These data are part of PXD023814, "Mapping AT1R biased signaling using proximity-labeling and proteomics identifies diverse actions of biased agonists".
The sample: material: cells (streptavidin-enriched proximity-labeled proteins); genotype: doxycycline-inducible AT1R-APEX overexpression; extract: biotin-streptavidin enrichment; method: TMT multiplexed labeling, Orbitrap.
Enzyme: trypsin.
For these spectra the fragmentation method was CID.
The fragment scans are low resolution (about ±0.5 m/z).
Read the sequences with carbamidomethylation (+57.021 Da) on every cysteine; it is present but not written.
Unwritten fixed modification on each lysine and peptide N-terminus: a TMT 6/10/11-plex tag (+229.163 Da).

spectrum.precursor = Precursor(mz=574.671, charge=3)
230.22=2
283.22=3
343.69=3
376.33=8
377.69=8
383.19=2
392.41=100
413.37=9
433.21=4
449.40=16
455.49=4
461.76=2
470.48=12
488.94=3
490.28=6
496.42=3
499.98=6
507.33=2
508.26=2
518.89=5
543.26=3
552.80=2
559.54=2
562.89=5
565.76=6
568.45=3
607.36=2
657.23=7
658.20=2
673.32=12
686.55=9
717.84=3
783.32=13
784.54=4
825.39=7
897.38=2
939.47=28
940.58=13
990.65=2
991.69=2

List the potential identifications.
IAENPANPPVGGK
Match confidence: almost certain, 99%

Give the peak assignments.
343.69 [y5 2+], 376.33 [y1], 392.41 [y6 2+], 413.37 [b6 2+], 433.21 [y2], 449.40 [y7 2+], 470.48 [b7 2+], 490.28 [y3], 518.89 [b8 2+], 543.26 [b3], 657.23 [b4], 658.20 [b4 13C], 686.55 [y5], 783.32 [y6], 825.39 [b6], 897.38 [y7], 939.47 [b7], 940.58 [b7 13C]

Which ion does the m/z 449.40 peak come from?
Assignment for m/z 449.40: y7 2+, i.e. the last 7 residues (NPPVGGK), charge 2+.

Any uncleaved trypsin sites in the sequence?
No missed cleavages.